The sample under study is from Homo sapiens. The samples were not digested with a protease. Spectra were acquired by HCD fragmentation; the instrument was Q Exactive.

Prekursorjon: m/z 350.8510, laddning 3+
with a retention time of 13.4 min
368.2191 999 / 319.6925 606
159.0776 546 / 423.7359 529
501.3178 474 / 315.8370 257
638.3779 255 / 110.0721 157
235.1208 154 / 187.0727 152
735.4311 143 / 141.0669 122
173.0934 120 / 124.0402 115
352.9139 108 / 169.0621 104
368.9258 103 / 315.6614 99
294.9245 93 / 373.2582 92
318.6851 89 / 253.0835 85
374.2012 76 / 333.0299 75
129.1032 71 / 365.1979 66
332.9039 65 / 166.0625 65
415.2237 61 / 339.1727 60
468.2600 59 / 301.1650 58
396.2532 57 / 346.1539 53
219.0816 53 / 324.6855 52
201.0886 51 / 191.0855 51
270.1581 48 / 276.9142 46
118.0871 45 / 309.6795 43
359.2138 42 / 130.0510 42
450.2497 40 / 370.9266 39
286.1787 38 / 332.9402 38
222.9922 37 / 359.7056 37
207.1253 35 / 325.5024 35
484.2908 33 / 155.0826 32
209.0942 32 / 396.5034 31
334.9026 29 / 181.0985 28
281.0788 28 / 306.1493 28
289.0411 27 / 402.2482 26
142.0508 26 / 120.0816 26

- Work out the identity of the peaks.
  118.0871 y1+ +V; 373.2582 y3+ +RV; 501.3178 y4+ +Q; 638.3779 y5+ +H; 319.6925 y5++; 735.4311 y6+ +P; 368.2191 y6++; 468.2600 y8++ +AE; 187.0727 b2+ +DA; 484.2908 y4-NH3+; 359.7056 y6-NH3++; 423.7359 y7-H2O++; 169.0621 b2-H2O+; 159.0776 a2+; 173.0934 int AE-CO; 201.0886 int AE; 207.1253 int PH-CO; 235.1208 int PH; 110.0721 immonium H

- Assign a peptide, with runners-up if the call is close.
  1. DAEPHQRVV (very strong)

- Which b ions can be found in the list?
  b2.